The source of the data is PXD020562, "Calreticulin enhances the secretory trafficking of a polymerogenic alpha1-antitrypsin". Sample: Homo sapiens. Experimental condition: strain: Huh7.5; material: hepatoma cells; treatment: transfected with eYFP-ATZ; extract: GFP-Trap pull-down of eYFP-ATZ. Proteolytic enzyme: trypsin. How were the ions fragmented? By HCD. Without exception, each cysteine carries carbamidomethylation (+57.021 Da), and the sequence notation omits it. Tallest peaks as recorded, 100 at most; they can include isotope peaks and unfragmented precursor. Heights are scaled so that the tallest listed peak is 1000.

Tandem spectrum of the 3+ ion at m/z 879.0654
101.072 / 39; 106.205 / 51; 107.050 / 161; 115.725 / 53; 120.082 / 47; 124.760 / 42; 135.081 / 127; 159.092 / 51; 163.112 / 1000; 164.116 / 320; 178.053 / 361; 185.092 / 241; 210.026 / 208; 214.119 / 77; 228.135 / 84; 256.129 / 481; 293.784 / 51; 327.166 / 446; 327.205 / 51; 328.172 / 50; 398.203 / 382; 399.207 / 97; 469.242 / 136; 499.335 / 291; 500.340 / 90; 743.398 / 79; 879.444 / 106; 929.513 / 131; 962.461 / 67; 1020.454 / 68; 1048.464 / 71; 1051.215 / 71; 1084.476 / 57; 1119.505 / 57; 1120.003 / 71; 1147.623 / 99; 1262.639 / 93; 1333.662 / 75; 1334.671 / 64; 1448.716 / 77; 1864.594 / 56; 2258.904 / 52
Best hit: (ac)-AAAAAAAGDSDSWDADAFSVEDPVRK
Est. probability: 99%
Mods: acetylation on the N-terminus | Calculated monoisotopic mass: 2634.1834 Da | Matched intensity: 53% | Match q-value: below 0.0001 | Protein: Eukaryotic translation initiation factor 3 subunit J (EIF3J, O75822) | Residues: 2-27 | Precursor neutral mass: 2634.174 Da | Stretches of unproven order: A1-A2, G8-W13, A17-F18, S19-V20, E21-D22, P23-K26
What each peak is:
mz,ion
120.082,imm(F)
159.092,imm(W)
185.092,b2
214.119,internal AAA
228.135,a3
256.129,b3
327.166,b4
328.172,b4 isotope
398.203,b5
399.207,b5 isotope
469.242,b6
499.335,y4
500.340,y4 isotope
743.398,y6
929.513,y8
1048.464,y19²⁺
1119.505,y21²⁺
1120.003,y21²⁺ isotope
1147.623,y10
1262.639,y11
1333.662,y12
1334.671,y12 isotope
1448.716,y13